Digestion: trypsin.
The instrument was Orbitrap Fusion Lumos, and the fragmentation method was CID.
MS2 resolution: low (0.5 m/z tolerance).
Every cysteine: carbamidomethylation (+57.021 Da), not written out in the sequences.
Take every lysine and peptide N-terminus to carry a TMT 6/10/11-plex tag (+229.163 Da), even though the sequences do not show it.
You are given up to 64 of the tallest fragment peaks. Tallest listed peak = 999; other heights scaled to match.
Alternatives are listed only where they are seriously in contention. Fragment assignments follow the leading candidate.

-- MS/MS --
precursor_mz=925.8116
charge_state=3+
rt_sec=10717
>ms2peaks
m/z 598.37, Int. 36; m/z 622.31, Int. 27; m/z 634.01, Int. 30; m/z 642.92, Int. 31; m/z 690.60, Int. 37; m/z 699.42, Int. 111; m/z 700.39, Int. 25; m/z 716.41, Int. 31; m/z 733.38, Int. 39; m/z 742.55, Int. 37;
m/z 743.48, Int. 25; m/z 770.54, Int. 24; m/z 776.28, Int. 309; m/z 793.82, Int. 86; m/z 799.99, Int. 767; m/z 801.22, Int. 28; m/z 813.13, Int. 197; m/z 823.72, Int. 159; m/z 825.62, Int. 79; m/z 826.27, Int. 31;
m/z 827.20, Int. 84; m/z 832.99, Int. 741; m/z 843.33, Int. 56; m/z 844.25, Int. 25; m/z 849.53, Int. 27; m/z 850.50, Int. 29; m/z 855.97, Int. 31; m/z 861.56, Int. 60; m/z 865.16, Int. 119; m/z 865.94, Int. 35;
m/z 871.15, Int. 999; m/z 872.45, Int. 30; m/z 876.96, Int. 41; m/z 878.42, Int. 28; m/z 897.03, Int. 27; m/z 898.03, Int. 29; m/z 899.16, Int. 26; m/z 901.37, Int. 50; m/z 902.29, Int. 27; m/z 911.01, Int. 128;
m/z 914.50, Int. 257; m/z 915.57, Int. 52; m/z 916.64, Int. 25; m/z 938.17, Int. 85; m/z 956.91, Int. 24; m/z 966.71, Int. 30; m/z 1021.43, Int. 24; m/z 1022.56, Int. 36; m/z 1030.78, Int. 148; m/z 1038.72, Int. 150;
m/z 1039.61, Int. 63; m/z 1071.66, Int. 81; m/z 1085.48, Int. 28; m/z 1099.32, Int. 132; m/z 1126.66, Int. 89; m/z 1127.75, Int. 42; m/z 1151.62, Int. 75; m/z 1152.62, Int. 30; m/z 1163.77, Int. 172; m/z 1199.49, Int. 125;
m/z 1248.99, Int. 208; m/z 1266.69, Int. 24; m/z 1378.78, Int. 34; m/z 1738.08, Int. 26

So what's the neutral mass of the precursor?
2774.413 Da, i.e. (m/z − 1.00728) × 3.

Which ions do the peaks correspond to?
699.42: b4 or b12^2 | 716.41: y6 | 776.28: b20^3 | 799.99: b21^3 | 813.13: b14^2 | 832.99: b22^3 | 865.16: b23-H2O^3 or b23-NH3^3 | 871.15: b23^3 | 901.37: y8 | 902.29: y8 13C | 914.50: b7 | 915.57: b7 13C | 938.17: b16^2 | 966.71: b17^2 | 1030.78: b18^2 | 1038.72: y9 or y20^2 | 1099.32: b19^2 | 1126.66: b9 | 1127.75: b9 13C | 1151.62: y10 | 1152.62: y10 13C | 1163.77: b20^2 | 1199.49: b21^2 | 1248.99: b22^2 | 1266.69: b11-H2O | 1378.78: y12 | 1738.08: b15

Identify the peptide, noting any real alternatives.
LLQDSGAPDGTLNIIHGQHEAVNF [0.99]